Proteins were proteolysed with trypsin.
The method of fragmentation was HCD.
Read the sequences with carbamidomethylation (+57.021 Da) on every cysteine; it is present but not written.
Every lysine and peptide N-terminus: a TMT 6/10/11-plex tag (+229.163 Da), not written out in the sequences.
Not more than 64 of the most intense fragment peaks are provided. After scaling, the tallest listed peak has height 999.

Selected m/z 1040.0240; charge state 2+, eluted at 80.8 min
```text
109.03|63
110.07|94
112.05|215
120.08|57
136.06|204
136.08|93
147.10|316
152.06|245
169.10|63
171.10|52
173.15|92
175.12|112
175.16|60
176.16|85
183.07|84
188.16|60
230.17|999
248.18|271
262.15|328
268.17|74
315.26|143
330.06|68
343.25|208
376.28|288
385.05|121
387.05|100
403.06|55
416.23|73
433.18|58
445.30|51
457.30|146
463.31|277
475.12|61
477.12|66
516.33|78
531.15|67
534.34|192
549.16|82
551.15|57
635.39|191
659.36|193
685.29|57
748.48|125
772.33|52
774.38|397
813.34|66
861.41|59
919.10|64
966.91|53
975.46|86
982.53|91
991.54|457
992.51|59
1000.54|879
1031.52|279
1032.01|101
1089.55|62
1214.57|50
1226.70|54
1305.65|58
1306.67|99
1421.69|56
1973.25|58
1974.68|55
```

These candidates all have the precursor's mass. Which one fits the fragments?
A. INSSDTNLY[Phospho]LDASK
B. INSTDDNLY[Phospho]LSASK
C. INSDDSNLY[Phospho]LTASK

Candidate C. Series b and y, matched ions: 5 for A, 5 for B and 12 for C.

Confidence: 99%
Labelled peaks:
  376.28 y1
  463.31 y2
  534.34 y3
  635.39 y4
  748.48 y5
  1305.65 y9
  343.25 b1
  457.30 b2
  659.36 b4
  774.38 b5
  861.41 b6
  975.46 b7
  445.30 y2-H2O
  315.26 a1
  516.33 a3
  136.08 Y immonium
  230.17 tag ion